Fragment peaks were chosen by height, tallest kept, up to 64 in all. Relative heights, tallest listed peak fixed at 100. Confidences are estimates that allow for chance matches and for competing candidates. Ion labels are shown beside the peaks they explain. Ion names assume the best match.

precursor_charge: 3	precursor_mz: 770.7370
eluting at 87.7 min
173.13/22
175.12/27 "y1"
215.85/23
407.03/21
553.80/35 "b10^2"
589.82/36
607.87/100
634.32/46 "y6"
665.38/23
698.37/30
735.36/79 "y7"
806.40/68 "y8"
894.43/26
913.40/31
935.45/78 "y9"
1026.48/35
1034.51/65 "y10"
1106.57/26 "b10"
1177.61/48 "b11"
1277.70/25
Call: LVQHILGTEDAVVEATSSDAVR - 90%
Calculated mass: 2309.1863 Da; Bond coverage: 8 of 21; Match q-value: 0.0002; Protein: Alpha- and gamma-adaptin-binding protein p34 (Aagab, Q8R2R3)

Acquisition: Sample: Mus musculus. Proteins were digested with trypsin. MS instrument: Orbitrap Exploris 480 | fragmentation: HCD.